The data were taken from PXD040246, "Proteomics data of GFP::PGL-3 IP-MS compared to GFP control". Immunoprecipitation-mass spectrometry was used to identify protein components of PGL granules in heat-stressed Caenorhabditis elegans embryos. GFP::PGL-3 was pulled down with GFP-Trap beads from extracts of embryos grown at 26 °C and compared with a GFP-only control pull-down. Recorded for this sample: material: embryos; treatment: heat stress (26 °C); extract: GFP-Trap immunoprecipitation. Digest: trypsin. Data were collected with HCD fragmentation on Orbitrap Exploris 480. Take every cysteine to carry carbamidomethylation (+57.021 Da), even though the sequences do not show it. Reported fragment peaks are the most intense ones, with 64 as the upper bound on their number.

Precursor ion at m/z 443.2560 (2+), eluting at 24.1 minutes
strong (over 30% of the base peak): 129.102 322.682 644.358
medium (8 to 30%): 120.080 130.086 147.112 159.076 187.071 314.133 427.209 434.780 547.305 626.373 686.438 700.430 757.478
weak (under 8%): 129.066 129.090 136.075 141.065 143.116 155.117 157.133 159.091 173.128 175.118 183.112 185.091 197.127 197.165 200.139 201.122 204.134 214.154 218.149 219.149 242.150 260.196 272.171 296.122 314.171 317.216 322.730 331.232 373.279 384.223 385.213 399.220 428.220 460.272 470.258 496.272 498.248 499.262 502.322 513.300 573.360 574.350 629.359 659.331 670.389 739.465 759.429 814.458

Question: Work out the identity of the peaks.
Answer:
- 644.36: y(6)
- 322.68: y(6)^2+
- 129.10: y(1)-18
- 147.11: y(1)
- 314.13: internal PSE
- 547.31: y(5)
- 130.09: y(1)-17
- 399.22: y(8)-17^2+
- 242.15: b(3)
- 218.15: y(2)
- 331.23: y(3)
- 296.12: internal PSE-18
- 129.07: b(2)
- 314.17: y(6)-17^2+
- 200.14: y(2)-18
- 460.27: y(4)
- 185.09: internal PS
- 814.46: y(8)
- 201.12: y(2)-17
- 214.15: a(3)

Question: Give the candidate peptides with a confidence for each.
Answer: AGIPSEIAK [99%]

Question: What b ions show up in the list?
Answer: b2 and b3.

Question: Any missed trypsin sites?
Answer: Zero missed sites.